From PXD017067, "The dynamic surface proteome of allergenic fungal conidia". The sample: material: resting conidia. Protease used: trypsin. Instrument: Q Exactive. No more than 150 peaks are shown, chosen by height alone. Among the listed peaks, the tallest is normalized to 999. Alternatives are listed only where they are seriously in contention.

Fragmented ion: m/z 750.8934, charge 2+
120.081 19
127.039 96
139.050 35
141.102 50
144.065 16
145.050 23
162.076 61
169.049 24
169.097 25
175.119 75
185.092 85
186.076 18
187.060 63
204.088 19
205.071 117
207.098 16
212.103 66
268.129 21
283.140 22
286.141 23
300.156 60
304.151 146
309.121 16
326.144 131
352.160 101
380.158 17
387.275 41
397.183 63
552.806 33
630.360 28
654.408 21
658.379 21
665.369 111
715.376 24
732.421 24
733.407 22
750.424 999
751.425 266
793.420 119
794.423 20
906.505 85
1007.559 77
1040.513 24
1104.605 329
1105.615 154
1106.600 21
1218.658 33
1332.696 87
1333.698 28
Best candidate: APGGNPTLYQDLVR
Est. probability: 99%
Chemical formula: C66H105N19O21
Theoretical neutral mass: 1499.7732 Da
Intensity explained: 38%
Bonds covered: 10 of 13
Protein match: Probable beta-glucosidase A (bglA, Q4WJJ3)
Specificity: one end was not made by the enzyme
Order not shown by the fragments: Q10-D11, L12-V13
Annotation: 175.12 y1, 387.28 y3, 630.36 y5, 793.42 y6, 906.51 y7, 1007.56 y8, 1104.61 y9, 552.81 y9^2, 1218.66 y10, 1332.70 y12, 715.38 y13^2, 169.10 b2, 283.14 b4, 397.18 b5, 380.16 b5-17, 141.10 a2, 212.10 internal-NP, 326.14 internal-PGGN, 794.42 y6 13C, 1105.62 y9 13C, 1333.70 y12 13C